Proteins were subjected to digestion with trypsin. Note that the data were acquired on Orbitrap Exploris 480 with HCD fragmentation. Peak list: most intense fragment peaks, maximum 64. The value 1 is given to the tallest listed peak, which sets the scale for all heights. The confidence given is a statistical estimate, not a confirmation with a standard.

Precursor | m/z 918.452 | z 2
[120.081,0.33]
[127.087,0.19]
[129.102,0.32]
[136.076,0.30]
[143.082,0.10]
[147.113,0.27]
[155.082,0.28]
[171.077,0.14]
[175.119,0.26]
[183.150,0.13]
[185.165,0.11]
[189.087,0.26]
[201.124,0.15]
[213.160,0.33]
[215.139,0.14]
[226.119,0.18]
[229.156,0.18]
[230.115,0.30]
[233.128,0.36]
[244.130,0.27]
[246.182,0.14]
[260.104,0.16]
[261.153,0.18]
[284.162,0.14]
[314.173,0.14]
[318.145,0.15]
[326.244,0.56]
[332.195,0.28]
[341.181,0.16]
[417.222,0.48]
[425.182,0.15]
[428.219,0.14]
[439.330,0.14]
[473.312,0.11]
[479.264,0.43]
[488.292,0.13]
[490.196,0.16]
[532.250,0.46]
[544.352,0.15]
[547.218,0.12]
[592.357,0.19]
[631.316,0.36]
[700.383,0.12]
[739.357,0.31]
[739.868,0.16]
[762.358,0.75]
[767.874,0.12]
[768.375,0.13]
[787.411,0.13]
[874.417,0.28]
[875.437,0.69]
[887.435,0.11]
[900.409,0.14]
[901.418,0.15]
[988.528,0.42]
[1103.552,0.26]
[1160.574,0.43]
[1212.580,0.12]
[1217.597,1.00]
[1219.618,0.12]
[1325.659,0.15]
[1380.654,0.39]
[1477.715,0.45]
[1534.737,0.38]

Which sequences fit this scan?
STLGPYGGDLLMVDANGR, very high, 99%

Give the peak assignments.
ion	m/z
internal-GP-CO	127.087
imm. Y	136.076
internal-GP	155.082
b2-H2O	171.077
y1	175.119
b2	189.087
internal-TL	215.139
b3-H2O	284.162
internal-GPY	318.145
b4-H2O	341.181
y4	417.222
internal-PYGGD	490.196
y5	532.250
y6	631.316
y14(2+)	739.357
y7	762.358
y15(2+)	767.874
y15(2+) isotope	768.375
y8	875.437
y9	988.528
y10	1103.552
y11	1160.574
y12	1217.597
y13	1380.654
y14	1477.715
y15	1534.737

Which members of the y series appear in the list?
y1, y4, y5, y6, y7, y8, y9, y10, y11, y12, y13, y14 and y15.

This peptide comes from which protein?
T-complex protein 1 subunit eta (CCT7, A0ABP0B3Y2, Sporothrix eucalyptigena), residues 42 to 59 (shared; other genes: 1).